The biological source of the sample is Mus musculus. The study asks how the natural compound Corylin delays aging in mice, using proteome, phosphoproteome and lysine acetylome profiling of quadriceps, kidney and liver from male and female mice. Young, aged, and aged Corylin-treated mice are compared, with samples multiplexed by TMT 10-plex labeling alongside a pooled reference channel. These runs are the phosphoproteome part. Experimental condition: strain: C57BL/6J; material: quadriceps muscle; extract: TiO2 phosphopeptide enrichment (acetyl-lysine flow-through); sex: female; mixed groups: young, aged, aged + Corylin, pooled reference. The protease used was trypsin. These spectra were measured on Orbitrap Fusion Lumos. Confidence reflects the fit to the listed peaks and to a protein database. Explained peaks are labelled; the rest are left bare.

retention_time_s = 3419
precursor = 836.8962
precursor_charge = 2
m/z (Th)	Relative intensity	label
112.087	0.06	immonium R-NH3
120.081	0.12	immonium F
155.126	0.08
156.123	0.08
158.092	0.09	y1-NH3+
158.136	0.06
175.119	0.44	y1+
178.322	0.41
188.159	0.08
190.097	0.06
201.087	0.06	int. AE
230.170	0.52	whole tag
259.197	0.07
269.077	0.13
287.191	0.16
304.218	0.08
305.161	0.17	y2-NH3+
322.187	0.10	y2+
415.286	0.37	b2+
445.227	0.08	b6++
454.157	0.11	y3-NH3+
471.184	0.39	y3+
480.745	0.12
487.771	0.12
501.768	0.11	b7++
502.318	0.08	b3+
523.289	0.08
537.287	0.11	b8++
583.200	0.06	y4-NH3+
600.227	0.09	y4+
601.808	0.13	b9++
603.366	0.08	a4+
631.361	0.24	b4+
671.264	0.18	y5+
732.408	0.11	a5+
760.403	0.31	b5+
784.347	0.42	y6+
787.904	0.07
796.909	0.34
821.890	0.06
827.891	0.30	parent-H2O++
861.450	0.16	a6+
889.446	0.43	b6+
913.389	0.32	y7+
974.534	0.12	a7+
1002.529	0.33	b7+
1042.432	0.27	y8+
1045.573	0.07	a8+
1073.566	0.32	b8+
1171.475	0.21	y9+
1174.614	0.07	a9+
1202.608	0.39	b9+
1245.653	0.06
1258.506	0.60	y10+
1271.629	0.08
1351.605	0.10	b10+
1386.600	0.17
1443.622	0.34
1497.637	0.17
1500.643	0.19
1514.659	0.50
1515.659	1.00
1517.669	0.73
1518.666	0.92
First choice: GK[+229.1629]SEEELAEC[+45.9877]FR - 0.99
PTMs: a TMT 6/10/11-plex tag on K2 and methylthio (MMTS) blocking on C10; Formula: C67[13C]4H114N17[15N]O24S2; Theoretical neutral mass: 1671.7799 Da; Explained intensity: 57%; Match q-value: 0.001; Protein: Troponin C, skeletal muscle (Tnnc2, P20801); Protein's organism: Mus musculus